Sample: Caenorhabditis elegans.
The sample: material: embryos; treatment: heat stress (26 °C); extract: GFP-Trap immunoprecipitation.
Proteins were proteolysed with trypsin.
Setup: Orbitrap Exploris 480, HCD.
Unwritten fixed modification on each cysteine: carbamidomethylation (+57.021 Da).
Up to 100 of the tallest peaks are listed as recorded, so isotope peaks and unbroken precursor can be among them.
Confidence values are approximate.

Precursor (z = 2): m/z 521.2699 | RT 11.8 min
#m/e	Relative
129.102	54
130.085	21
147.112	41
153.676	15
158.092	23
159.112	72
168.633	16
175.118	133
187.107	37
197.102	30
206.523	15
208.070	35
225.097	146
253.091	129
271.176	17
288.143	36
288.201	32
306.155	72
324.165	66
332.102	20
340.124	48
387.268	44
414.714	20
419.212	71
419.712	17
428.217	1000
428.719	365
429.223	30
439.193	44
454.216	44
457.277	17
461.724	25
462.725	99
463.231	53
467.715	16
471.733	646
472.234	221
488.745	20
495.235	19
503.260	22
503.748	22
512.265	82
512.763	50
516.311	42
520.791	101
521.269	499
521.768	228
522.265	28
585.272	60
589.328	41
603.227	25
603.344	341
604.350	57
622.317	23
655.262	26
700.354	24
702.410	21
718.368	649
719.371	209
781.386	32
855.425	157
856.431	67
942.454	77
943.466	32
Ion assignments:
- 175.118: y(1) +R
- 288.201: y(2) +L
- 387.268: y(3) +V
- 516.311: y(4) +E
- 603.344: y(5) +S
- 718.368: y(6) +D
- 855.425: y(7) +H
- 428.217: y(7)++
- 942.454: y(8) +S
- 471.733: y(8)++
- 187.107: b(2) +VS
- 324.165: b(3) +H
- 439.193: b(4) +D
- 655.262: b(6) +SE
- 158.092: y(1)-NH3
- 271.176: y(2)-NH3
- 700.354: y(6)-H2O
- 419.212: y(7)-H2O++
- 462.725: y(8)-H2O++
- 306.155: b(3)-H2O
- 159.112: a(2)
- 512.265: parent-H2O++
- 521.269: parent++
- 197.102: SH-CO internal
- 225.097: SH internal
- 253.091: HD internal
- 340.124: SHD internal
- 419.712: y(7)-H2O++ 13C
- 428.719: y(7)++ 13C
- 429.223: y(7)++ 13C2
- 463.231: y(8)-H2O++ 13C
- 472.234: y(8)++ 13C
- 512.763: parent-H2O++ 13C
- 521.768: parent++ 13C
- 522.265: parent++ 13C2
- 604.350: y(5) 13C
- 719.371: y(6) 13C
- 856.431: y(7) 13C
Peptide: VSHDSEVLR, 99%
Formula: C43H72N14O16
Theoretical neutral mass: 1040.5251 Da
Error: +0.2 ppm
Intensity explained: 88%
From protein: E3 ubiquitin-protein ligase bre-1 (rfp-1, P34537)
Species: Caenorhabditis elegans
Measured neutral mass: 1040.525 Da